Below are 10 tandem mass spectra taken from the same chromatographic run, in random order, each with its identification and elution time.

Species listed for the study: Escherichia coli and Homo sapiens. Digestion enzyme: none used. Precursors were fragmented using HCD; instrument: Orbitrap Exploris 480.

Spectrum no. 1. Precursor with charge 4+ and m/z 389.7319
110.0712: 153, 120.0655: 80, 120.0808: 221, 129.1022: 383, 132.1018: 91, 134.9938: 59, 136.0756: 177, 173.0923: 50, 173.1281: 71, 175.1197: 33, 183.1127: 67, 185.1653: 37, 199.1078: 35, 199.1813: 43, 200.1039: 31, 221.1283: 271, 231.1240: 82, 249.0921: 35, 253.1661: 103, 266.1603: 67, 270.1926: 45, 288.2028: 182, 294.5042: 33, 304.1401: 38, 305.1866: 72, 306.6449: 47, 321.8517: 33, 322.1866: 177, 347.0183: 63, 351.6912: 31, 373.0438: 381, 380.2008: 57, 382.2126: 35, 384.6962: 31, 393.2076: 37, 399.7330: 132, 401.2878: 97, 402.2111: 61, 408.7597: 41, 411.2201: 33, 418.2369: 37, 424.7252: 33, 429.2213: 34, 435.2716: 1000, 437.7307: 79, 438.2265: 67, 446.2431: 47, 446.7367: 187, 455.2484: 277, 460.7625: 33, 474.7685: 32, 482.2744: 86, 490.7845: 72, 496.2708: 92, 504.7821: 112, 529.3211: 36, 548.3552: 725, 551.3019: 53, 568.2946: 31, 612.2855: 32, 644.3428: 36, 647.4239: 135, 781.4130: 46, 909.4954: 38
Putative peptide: KHNKTTAQVLIRF, probability 99%
What each peak is: 110.0712 -> Imm-H | 120.0808 -> Imm-F | 173.0923 -> int. TA | 200.1039 -> int. AQ | 266.1603 -> b2 | 270.1926 -> int. IR | 322.1866 -> y2 | 380.2008 -> b3 | 382.2126 -> b7-H2O^2 | 435.2716 -> y3 | 446.2431 -> b8-H2O^2 | 446.7367 -> b8-NH3^2 | 455.2484 -> b8^2 | 496.2708 -> b9-NH3^2 | 504.7821 -> b9^2 | 548.3552 -> y4 | 647.4239 -> y5 | 909.4954 -> b8
Retention time: 39.3 min

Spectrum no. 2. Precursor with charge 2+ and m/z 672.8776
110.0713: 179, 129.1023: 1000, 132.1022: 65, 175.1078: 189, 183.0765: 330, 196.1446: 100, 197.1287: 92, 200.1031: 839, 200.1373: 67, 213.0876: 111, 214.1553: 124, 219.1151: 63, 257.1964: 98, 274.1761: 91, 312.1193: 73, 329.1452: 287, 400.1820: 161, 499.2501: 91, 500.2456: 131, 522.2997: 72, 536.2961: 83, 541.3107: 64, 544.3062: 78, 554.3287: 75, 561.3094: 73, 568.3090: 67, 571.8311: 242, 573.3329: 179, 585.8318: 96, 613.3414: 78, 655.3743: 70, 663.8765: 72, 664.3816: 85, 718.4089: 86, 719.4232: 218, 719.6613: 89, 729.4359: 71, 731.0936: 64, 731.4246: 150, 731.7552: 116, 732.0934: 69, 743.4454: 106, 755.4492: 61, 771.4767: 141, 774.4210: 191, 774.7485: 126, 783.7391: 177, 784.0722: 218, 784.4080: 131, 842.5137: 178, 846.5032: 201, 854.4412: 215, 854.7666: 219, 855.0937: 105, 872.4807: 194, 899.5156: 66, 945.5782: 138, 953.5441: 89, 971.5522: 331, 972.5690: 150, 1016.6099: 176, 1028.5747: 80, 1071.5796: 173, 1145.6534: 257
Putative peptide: AQEAVKKGSTAVGV, probability 99%
What each peak is: 175.1078 -> y2 | 183.0765 -> b2-NH3 | 200.1031 -> b2 | 274.1761 -> y3 | 312.1193 -> b3-NH3 | 329.1452 -> b3 | 400.1820 -> b4 | 499.2501 -> b5 | 536.2961 -> b11^2 | 573.3329 -> y12^2 | 585.8318 -> b12^2 | 663.8765 -> prec-H2O^2 | 664.3816 -> prec-H2O^2 13C | 718.4089 -> y8 | 755.4492 -> b7 | 846.5032 -> y9 | 945.5782 -> y10 | 1016.6099 -> y11 | 1071.5796 -> b11 | 1145.6534 -> y12
Retention time: 21.9 min

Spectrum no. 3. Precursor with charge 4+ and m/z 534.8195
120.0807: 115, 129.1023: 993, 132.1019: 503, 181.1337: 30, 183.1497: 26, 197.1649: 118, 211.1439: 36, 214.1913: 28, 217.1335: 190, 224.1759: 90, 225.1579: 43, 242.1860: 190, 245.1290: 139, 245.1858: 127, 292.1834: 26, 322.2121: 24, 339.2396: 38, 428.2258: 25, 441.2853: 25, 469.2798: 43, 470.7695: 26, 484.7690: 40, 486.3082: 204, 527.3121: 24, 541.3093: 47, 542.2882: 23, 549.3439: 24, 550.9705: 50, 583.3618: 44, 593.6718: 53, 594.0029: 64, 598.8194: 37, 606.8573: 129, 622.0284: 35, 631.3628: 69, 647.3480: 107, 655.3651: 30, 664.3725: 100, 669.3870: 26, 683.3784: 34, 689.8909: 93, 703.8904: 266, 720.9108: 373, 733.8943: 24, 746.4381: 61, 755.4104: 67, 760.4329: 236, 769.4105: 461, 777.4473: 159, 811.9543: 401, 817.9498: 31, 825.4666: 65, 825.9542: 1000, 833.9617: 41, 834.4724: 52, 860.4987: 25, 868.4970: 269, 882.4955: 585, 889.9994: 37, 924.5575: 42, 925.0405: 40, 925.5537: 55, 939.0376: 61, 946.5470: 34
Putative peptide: KLPFPIIDDRNRELAILL, probability 99%
What each peak is: 120.0807 -> Imm-F | 132.1019 -> y1 | 214.1913 -> a2 | 224.1759 -> b2-H2O | 225.1579 -> b2-NH3 | 242.1860 -> b2 | 245.1858 -> y2 | 292.1834 -> b5^2 | 322.2121 -> b3-NH3 | 339.2396 -> b3 | 469.2798 -> b4-NH3 | 486.3082 -> b4 | 549.3439 -> y9^2 | 583.3618 -> b5 | 593.6718 -> b15^3 | 594.0029 -> b15^3 13C | 606.8573 -> y10^2 | 631.3628 -> b16^3 | 655.3651 -> b11^2 | 664.3725 -> y11^2 | 683.3784 -> int. PFPIID | 720.9108 -> y12^2 | 777.4473 -> y13^2 | 889.9994 -> b15^2 | 924.5575 -> b8 | 939.0376 -> y16-H2O^2 | 946.5470 -> b16^2
Retention time: 86.2 min

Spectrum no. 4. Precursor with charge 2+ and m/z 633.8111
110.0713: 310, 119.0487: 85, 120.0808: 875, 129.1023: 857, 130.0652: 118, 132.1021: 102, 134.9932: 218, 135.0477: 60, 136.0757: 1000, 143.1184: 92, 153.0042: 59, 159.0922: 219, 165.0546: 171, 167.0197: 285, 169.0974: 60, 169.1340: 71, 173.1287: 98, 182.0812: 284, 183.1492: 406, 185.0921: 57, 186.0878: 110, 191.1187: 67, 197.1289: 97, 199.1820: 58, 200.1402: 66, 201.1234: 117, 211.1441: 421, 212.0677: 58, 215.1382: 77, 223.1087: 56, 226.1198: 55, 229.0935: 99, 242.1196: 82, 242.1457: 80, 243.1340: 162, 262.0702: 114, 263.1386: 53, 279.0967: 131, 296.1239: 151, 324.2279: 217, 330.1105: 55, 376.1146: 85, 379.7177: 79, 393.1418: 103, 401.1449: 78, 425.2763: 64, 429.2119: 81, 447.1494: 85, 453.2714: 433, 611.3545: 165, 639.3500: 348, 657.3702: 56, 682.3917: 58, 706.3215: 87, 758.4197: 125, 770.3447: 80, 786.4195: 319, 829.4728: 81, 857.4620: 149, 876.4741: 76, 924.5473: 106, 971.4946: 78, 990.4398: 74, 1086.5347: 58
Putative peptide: PLLEWFANNY, probability 99%
What each peak is: 120.0808 -> Imm-F | 136.0757 -> Imm-Y | 159.0922 -> Imm-W | 182.0812 -> y1 | 183.1492 -> a2 | 186.0878 -> int. AN | 211.1441 -> b2 | 215.1382 -> int. LE-CO | 229.0935 -> int. NN | 243.1340 -> int. LE | 279.0967 -> y2-NH3 | 296.1239 -> y2 | 324.2279 -> b3 | 393.1418 -> y3-NH3 | 425.2763 -> a4 | 429.2119 -> int. LEW | 453.2714 -> b4 | 611.3545 -> a5 | 639.3500 -> b5 | 758.4197 -> a6 | 786.4195 -> b6 | 857.4620 -> b7 | 971.4946 -> b8
Retention time: 93.3 min

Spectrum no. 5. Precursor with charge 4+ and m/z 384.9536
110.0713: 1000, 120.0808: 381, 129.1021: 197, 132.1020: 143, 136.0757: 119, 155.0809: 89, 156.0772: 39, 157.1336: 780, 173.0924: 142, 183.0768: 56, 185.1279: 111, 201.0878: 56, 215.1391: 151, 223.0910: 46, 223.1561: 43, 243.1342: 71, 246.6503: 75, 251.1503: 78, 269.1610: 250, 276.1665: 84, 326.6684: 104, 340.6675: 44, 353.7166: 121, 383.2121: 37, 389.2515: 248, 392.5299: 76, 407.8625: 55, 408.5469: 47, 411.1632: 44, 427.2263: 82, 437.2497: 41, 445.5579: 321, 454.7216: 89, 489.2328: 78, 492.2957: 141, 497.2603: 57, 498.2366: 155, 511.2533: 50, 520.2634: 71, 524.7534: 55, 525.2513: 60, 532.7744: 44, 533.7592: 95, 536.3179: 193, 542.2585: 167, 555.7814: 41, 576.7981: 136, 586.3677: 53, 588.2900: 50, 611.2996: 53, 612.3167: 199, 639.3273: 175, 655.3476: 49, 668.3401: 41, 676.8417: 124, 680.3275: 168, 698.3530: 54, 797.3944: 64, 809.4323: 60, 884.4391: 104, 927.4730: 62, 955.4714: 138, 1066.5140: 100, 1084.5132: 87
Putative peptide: AIEAGFRHIDSAHL, probability 99%
What each peak is: 110.0713 -> Imm-H | 120.0808 -> Imm-F | 132.1020 -> y1 | 157.1336 -> a2 | 173.0924 -> int. EA-CO | 183.0768 -> int. EA-H2O | 185.1279 -> b2 | 201.0878 -> int. EA | 215.1391 -> int. IE-CO | 243.1342 -> int. IE | 251.1503 -> y2-H2O | 269.1610 -> y2 | 408.5469 -> y11^3 | 411.1632 -> int. DSAH | 427.2263 -> y4 | 542.2585 -> y5 | 555.7814 -> b10^2 | 576.7981 -> y10^2 | 612.3167 -> y11^2 | 655.3476 -> y6 | 676.8417 -> y12^2
Retention time: 43.1 min

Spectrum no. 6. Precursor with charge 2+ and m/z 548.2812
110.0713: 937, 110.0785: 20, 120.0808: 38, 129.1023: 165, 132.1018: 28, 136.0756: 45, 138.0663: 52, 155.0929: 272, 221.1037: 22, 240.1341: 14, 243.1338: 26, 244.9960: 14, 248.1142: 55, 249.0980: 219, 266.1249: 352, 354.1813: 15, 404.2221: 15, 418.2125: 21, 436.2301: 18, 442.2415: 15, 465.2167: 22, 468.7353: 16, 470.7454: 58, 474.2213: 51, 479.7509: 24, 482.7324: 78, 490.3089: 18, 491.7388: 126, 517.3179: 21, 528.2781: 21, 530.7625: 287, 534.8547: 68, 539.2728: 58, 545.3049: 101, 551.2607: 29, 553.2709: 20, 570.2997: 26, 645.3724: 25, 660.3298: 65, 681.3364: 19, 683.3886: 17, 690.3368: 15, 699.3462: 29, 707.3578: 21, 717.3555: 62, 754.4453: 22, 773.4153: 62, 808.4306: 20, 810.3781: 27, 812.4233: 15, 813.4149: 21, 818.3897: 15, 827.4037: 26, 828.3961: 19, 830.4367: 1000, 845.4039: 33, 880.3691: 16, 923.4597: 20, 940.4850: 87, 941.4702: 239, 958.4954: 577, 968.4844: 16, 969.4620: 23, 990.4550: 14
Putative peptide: HQGLDRQEL, probability 99%
What each peak is: 110.0713 -> Imm-H | 132.1018 -> y1 | 243.1338 -> y2-H2O | 248.1142 -> b2-H2O | 249.0980 -> b2-NH3 | 266.1249 -> b2 | 354.1813 -> b6^2 | 418.2125 -> b7^2 | 436.2301 -> b4 | 442.2415 -> int. GLDR | 470.7454 -> y8-H2O^2 | 474.2213 -> b8-NH3^2 | 479.7509 -> y8^2 | 482.7324 -> b8^2 | 528.2781 -> y4-NH3 | 539.2728 -> prec-H2O^2 | 545.3049 -> y4 | 551.2607 -> b5 | 660.3298 -> y5 | 690.3368 -> b6-NH3 | 707.3578 -> b6 | 773.4153 -> y6 | 812.4233 -> y7-H2O | 813.4149 -> y7-NH3 | 818.3897 -> b7-NH3 | 830.4367 -> y7 | 940.4850 -> y8-H2O | 941.4702 -> y8-NH3 | 958.4954 -> y8
Retention time: 23.9 min

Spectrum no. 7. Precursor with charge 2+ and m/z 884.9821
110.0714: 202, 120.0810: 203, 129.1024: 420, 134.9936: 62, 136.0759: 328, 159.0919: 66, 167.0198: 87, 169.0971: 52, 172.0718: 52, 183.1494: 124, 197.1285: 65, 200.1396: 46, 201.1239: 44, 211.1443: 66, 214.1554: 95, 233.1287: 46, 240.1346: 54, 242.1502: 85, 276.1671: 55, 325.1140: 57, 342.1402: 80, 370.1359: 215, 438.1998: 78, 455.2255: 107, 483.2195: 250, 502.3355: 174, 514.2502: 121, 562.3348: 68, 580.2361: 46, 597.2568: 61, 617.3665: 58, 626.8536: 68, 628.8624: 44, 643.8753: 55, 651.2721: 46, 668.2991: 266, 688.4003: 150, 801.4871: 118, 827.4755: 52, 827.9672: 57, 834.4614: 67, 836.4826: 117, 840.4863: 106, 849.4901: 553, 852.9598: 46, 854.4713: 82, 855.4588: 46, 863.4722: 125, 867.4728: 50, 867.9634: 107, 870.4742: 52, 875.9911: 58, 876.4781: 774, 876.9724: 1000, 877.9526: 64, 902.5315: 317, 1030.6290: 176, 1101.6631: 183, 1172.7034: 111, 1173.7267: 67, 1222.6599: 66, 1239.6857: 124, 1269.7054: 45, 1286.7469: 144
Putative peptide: (pyro)-QSGNINAAKTIADIIRT, probability 99%
What each peak is: 276.1671 -> y2 | 342.1402 -> a4 | 370.1359 -> b4 | 455.2255 -> a5 | 483.2195 -> b5 | 502.3355 -> y4 | 580.2361 -> b6-NH3 | 597.2568 -> b6 | 617.3665 -> y5 | 643.8753 -> y12^2 | 651.2721 -> b7-NH3 | 668.2991 -> b7 | 688.4003 -> y6 | 801.4871 -> y7 | 876.4781 -> prec-NH3^2 | 876.9724 -> prec-NH3^2 13C | 902.5315 -> y8 | 1030.6290 -> y9 | 1101.6631 -> y10 | 1172.7034 -> y11 | 1269.7054 -> y12-NH3 | 1286.7469 -> y12
Retention time: 75.2 min

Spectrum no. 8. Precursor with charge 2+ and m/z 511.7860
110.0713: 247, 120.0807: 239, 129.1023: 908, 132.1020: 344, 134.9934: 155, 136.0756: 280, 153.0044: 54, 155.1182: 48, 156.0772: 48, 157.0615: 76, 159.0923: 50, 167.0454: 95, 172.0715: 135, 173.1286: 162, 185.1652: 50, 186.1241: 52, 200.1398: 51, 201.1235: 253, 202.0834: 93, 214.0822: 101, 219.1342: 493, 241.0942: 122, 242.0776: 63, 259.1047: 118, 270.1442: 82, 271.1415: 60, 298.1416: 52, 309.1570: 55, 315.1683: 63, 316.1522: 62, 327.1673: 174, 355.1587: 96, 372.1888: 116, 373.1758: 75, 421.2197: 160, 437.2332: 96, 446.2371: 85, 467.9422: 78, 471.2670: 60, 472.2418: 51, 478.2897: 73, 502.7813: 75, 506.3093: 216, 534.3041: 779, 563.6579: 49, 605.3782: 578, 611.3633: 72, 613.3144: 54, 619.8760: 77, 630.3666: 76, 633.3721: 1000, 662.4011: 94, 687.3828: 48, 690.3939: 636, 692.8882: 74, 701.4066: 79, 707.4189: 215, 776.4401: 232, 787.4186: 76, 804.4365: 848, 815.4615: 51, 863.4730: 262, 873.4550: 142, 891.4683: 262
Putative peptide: RTYLVGNSL, probability 99%
What each peak is: 132.1020 -> y1 | 136.0756 -> Imm-Y | 172.0715 -> int. GN | 201.1235 -> y2-H2O | 202.0834 -> int. NS | 219.1342 -> y2 | 241.0942 -> int. GNS-H2O | 259.1047 -> int. GNS | 271.1415 -> int. VGN | 315.1683 -> y3-H2O | 316.1522 -> y3-NH3 | 372.1888 -> y4-H2O | 373.1758 -> y4-NH3 | 421.2197 -> b3 | 437.2332 -> b8-H2O^2 | 446.2371 -> b8^2 | 472.2418 -> y5-NH3 | 502.7813 -> prec-H2O^2 | 506.3093 -> a4 | 534.3041 -> b4 | 605.3782 -> a5 | 633.3721 -> b5 | 662.4011 -> a6 | 690.3939 -> b6 | 776.4401 -> a7 | 804.4365 -> b7 | 863.4730 -> a8 | 873.4550 -> b8-H2O | 891.4683 -> b8
Retention time: 45.0 min

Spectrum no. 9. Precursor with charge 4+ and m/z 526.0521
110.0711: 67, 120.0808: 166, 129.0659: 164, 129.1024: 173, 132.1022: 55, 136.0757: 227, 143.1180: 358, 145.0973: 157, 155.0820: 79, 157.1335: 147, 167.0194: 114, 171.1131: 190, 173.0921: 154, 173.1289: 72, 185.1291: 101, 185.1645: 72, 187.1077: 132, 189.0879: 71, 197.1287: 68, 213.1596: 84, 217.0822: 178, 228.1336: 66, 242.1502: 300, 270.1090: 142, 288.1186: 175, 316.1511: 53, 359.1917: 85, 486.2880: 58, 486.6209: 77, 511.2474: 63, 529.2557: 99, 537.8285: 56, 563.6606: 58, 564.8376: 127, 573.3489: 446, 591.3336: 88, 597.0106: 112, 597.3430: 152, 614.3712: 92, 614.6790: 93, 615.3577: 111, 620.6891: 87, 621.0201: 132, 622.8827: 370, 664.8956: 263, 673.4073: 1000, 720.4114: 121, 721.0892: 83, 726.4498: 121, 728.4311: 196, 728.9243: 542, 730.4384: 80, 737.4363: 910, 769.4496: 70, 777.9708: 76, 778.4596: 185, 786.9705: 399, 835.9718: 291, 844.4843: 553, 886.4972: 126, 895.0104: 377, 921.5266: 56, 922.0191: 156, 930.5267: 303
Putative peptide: AGLATDVQTVAQRLKFRLN, probability 99%
What each peak is: 120.0808 -> Imm-F | 129.0659 -> b2 | 143.1180 -> int. GL-CO | 145.0973 -> int. AT-CO | 155.0820 -> int. AT-H2O | 157.1335 -> int. LA-CO | 171.1131 -> int. GL | 173.0921 -> int. AT | 185.1291 -> int. LA | 189.0879 -> int. TD-CO | 217.0822 -> int. TD | 228.1336 -> y2-H2O | 242.1502 -> b3 | 270.1090 -> int. ATD-H2O | 288.1186 -> int. ATD | 316.1511 -> int. TDV | 511.2474 -> b6-H2O | 537.8285 -> y8^2 | 564.8376 -> y9-NH3^2 | 573.3489 -> y9^2 | 597.0106 -> y15^3 | 597.3430 -> y15^3 13C | 614.3712 -> y10-NH3^2 | 620.6891 -> y16^3 | 621.0201 -> y16^3 13C | 622.8827 -> y10^2 | 664.8956 -> y11-NH3^2 | 673.4073 -> y11^2 | 728.4311 -> y12-H2O^2 | 728.9243 -> y12-NH3^2 | 737.4363 -> y12^2 | 777.9708 -> y13-H2O^2 | 778.4596 -> y13-NH3^2 | 786.9705 -> y13^2 | 835.9718 -> y14-NH3^2 | 844.4843 -> y14^2 | 886.4972 -> y15-NH3^2 | 895.0104 -> y15^2 | 921.5266 -> y16-H2O^2 | 922.0191 -> y16-NH3^2 | 930.5267 -> y16^2
Retention time: 73.6 min

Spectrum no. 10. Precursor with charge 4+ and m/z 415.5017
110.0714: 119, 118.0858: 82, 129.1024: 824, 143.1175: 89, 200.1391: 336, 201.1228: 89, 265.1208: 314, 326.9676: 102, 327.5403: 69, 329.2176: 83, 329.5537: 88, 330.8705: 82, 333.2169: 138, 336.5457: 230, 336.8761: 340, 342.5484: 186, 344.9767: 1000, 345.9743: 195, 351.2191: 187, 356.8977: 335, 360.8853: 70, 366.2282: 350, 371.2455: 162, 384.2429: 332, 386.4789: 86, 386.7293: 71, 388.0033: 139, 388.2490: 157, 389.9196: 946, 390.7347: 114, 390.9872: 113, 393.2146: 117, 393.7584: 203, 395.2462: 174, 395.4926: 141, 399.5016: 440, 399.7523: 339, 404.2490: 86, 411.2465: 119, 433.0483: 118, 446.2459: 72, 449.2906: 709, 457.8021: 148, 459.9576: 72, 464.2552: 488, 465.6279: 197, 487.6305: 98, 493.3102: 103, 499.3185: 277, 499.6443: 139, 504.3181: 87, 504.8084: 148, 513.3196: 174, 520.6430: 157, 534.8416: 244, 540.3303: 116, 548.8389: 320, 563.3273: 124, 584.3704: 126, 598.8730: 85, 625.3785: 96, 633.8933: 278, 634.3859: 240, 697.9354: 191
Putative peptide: KRRSQLKQAVAKM(ox)V, probability 99%
What each peak is: 118.0858 -> y1 | 201.1228 -> y2-CH4SO | 265.1208 -> y2 | 329.2176 -> y3-CH4SO | 342.5484 -> b8^3 | 366.2282 -> b9^3 | 393.2146 -> y3 | 399.5016 -> prec-CH4SO^4 | 399.7523 -> prec-CH4SO^4 13C | 411.2465 -> prec-NH3^4 | 446.2459 -> y4-H2O | 449.2906 -> b7^2 | 464.2552 -> y4 | 465.6279 -> b12^3 | 504.3181 -> b8-H2O^2 | 504.8084 -> b8-NH3^2 | 513.3196 -> b8^2 | 540.3303 -> b9-NH3^2 | 548.8389 -> b9^2 | 563.3273 -> y5 | 625.3785 -> b11-NH3^2 | 633.8933 -> b11^2 | 697.9354 -> b12^2
Retention time: 14.2 min